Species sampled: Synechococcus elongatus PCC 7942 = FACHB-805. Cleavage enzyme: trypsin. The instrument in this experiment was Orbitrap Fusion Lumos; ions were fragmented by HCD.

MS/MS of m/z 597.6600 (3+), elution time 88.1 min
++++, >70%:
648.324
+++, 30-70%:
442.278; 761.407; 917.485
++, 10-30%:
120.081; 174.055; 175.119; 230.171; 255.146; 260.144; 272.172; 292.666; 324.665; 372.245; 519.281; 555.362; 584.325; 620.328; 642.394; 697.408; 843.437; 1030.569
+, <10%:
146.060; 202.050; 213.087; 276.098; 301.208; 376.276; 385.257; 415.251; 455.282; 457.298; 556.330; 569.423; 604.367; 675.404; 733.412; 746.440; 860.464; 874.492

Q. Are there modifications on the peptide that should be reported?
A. Yes, as follows: a TMT 6/10/11-plex tag on the N-terminus, oxidation on M3 and dioxidation on W8.

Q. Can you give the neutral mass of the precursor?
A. A neutral mass of 1789.958 Da follows from (m/z − 1.00728) × 3.

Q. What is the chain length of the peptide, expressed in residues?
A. The peptide has 14 residues.

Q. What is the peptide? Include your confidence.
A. [+229.1629]-AAM[+15.9949]ELLGW[+31.9898]SIGLPR (confidence 90%)

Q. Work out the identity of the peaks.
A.
ion	m/z
b4	648.324
y8	917.485
y4	442.278
b5	761.407
b3	519.281
y9	1030.569
b2	372.245
y2	272.172
y2-NH3	255.146
y6	642.394
b4-CH4SO	584.325
y5	555.362
a4	620.328
intact tag	230.171
y7-NH3	843.437
b5-CH4SO	697.408
y1	175.119
y7	860.464
b6	874.492
a5	733.412
b1	301.208
y3	385.257
b3-CH4SO	455.282
GW[+31.9898] internal	276.098

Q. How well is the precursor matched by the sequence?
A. A theoretical m/z of 597.6606 puts the error at -1.0 ppm.

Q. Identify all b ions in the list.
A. b1, b2, b3, b4, b5 and b6.